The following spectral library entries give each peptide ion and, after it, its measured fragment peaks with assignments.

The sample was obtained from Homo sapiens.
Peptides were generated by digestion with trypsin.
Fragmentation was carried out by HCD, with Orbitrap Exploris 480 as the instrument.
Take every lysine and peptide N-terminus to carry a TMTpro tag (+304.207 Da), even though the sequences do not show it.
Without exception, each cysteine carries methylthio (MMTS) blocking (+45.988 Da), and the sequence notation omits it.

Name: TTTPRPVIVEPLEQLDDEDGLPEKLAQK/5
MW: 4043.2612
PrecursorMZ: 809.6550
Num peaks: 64
120.081 8
136.076 10
183.149 9 int(PL-CO)
199.108 6 int(TP)
211.144 14 int(PL)
226.670 8
227.104 6 int(EP)
230.170 23
233.180 8
240.098 10
245.077 8 int(DE)
305.215 15 intact tag
323.225 8
330.206 8
340.187 7 int(EPL)
388.289 19
451.320 32 y1
468.247 7 int(PLEQ)
474.637 7 y7^3
528.788 6
529.320 8 b7^2
548.371 8
562.353 6 y2-NH3
579.380 17 y2
585.863 15 b8^2
586.365 19 b8^2+i
590.342 6 b3-H2O
598.398 6
605.397 6
621.898 7
635.398 16 b9^2
650.415 30 y3
659.407 12 int(PEK)
685.921 14
690.910 6 b10-H2O^2
699.918 100 b10^2
710.949 6
711.452 90 y7^2
744.494 6
748.445 13 b11^2
763.502 11 y4
772.490 8 int(LPEK)
790.991 12
796.505 9 y9^2
804.986 24 b12^2
805.489 26 b12^2+i
855.511 13
869.507 55 b13^2
878.524 6
919.543 6
933.534 28 b14^2
1034.070 7
1047.590 8 b16^2
1255.654 8 b20^2
1261.763 8
1265.774 8
1266.782 10
1267.780 11
1398.833 17 b10
2115.924 6
2389.197 9
2468.952 12
2913.522 7
3854.292 9
Posterior probability: 0.99

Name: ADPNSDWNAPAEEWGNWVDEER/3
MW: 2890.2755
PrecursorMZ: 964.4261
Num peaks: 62
113.128 6
121.019 5
124.146 5
136.076 8
141.102 15 int(AP-CO)
143.800 6
151.709 6
159.092 98 immonium W
167.082 6
169.097 25 int(AP)
175.119 26 y1
212.103 8 int(PN)
226.663 12
226.671 8
230.171 6
284.103 9
298.140 21 int(PAE)
304.162 15 y2
305.215 6 intact tag
315.152 6 y5-H2O^2
324.156 8 y5^2
327.716 6
348.258 6 a1
358.151 7 int(WGN)
362.572 5
376.252 18 b1
427.184 11 int(PAEE)
433.204 31 y3
490.276 6
491.279 100 b2
545.759 8
548.230 16 y4
562.184 5
576.367 7
617.241 6
638.300 7
643.582 5
647.302 9 y5
676.429 8
702.379 8 b4
704.427 23
781.562 6
785.326 7
803.970 5
833.379 8 y6
838.061 6
846.482 6
899.742 6
904.432 74 b6
910.581 7
1004.441 31 y8
1190.529 28 y9
1204.564 8 b8
1319.561 9 y10
1448.604 12 y11
1520.647 8
1599.673 8 y13-NH3
1616.701 29 y13
2116.090 7
2393.800 7
2468.826 8
2540.971 7
Posterior probability: 0.99